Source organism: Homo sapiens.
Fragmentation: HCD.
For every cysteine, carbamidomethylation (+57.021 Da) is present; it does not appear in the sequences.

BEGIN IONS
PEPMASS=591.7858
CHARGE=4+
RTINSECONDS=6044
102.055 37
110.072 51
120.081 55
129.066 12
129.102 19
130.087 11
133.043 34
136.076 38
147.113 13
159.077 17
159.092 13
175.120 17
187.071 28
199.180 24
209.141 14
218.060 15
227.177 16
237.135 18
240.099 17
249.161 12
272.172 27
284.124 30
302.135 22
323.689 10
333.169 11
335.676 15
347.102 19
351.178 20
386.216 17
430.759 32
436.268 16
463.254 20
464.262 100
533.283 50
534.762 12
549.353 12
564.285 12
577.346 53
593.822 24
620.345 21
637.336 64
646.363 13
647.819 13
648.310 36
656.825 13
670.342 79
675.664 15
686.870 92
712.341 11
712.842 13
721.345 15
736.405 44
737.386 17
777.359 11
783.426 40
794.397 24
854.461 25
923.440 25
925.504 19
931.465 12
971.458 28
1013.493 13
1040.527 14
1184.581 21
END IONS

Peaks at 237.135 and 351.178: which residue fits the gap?
A residue mass of 114.043, that of asparagine (N), matches the observed gap of 114.043.

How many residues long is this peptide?
Length: 21 residues.

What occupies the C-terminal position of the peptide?
R (arginine).

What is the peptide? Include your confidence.
HVNLLCGEEQGSDAALHFNPR [very strong, 99%]

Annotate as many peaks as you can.
E immonium = 102.055, H immonium = 110.072, F immonium = 120.081, C(cam) immonium = 133.043, int. GE-28 = 159.077, y1 = 175.120, int. GE = 187.071, int. LL-28 = 199.180, a2 = 209.141, int. CG = 218.060, int. LL = 227.177, b2 = 237.135, y2 = 272.172, b3-18 = 333.169, y5(2+) = 335.676, int. CGE = 347.102, b3 = 351.178, y3 = 386.216, a4 = 436.268, y8(2+) = 463.254, b4 = 464.262, y4 = 533.283, a5 = 549.353, y10(2+) = 564.285, b5 = 577.346, y12-18(2+) = 647.819, y12-17(2+) = 648.310, y12(2+) = 656.825, y5 = 670.342, y13-18(2+) = 712.341, y13-18(2+) isotope = 712.842, y13(2+) = 721.345, y6 = 783.426, b7 = 794.397, y7 = 854.461, b8 = 923.440, y8 = 925.504, y9 = 1040.527, y11 = 1184.581

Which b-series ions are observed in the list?
b2, b3, b4, b5, b7 and b8.

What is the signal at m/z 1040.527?
The identity of the m/z 1040.527 peak is y9: the last 9 residues (DAALHFNPR), charge 1+.